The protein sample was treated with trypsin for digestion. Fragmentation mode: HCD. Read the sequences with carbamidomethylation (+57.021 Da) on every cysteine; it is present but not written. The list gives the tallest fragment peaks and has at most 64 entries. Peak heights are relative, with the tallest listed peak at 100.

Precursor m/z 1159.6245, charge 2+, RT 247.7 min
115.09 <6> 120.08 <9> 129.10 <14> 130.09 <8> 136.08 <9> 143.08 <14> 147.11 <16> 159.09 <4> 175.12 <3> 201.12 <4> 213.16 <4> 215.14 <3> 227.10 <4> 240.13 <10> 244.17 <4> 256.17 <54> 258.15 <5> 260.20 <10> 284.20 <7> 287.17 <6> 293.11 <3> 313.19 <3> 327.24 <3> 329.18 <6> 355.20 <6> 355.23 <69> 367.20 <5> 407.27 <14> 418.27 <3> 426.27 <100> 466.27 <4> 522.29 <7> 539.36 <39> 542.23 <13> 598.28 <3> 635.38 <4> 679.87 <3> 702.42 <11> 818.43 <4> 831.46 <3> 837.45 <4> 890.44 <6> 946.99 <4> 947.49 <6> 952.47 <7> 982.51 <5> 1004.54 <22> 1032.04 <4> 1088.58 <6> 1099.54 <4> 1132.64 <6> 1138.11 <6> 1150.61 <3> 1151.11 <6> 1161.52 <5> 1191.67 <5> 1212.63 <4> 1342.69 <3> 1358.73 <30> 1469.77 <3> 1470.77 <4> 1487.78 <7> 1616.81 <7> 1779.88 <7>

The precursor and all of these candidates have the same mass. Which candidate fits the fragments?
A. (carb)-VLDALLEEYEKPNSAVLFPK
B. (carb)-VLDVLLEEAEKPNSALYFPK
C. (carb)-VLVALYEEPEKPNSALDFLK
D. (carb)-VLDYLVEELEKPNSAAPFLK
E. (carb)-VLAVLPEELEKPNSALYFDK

(carb)-VLVALYEEPEKPNSALDFLK, option C.

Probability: 99%
Explained peaks: b4 = 426.27; b3 = 355.23; b2 = 256.17; b5 = 539.36; y12 = 1358.73; y9 = 1004.54; y1 = 147.11; y1-H2O = 129.10; b1 = 143.08; y3 = 407.27; b6 = 702.42; y2 = 260.20; internal EK-H2O = 240.13; imm. F = 120.08; imm. Y = 136.08; y1-NH3 = 130.09; internal LVA = 284.20; y13 = 1487.78; y15 = 1779.88; y4 = 522.29; y14 = 1616.81; precursor-NH3++ = 1151.11; y19++ = 1088.58; y15++ = 890.44; a1 = 115.09; internal PEK = 355.20; y10 = 1132.64; b17-H2O++ = 947.49; y17++ = 982.51; internal EK = 258.15; y16++ = 946.99; internal EP = 227.10; y13-H2O 13C = 1470.77; internal LV = 213.16; y18++ = 1032.04; y5 = 635.38; y12++ = 679.87; a3 = 327.24; y13-H2O = 1469.77; internal PNSALD = 598.28; internal YE = 293.11; b7 = 831.46; precursor-H2O++ = 1150.61